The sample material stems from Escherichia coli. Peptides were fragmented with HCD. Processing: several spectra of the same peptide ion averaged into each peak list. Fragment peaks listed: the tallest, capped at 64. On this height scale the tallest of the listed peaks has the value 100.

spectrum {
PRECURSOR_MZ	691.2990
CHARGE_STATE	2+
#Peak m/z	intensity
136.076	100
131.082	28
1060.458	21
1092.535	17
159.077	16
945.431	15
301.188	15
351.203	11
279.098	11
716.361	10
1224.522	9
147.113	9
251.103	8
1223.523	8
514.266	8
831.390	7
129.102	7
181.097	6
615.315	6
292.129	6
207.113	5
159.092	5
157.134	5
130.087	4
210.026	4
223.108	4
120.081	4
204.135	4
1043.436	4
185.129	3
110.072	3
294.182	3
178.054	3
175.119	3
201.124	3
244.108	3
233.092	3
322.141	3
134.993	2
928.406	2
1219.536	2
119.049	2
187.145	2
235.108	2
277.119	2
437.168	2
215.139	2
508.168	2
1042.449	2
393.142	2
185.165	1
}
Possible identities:
#1 SAYDNDTTYGFK 99%
Modified residues: none; Calculated monoisotopic mass: 1380.5834 Da; Order taken from the database: S1-A2
Peak annotations:
* 120.081 = imm. F
* 129.102 = y1-H2O
* 130.087 = y1-NH3
* 131.082 = a2
* 136.076 = imm. Y
* 147.113 = y1
* 159.077 = b2
* 207.113 = internal AY-CO
* 235.108 = internal AY
* 251.103 = internal YD-CO
* 279.098 = internal YD
* 294.182 = y2
* 322.141 = b3
* 351.203 = y3
* 393.142 = internal YDN
* 437.168 = b4
* 508.168 = internal YDND
* 514.266 = y4
* 615.315 = y5
* 716.361 = y6
* 831.390 = y7
* 928.406 = y8-NH3
* 945.431 = y8
* 1042.449 = y9-H2O
* 1043.436 = y9-NH3
* 1060.458 = y9
* 1223.523 = y10
* 1224.522 = y10+i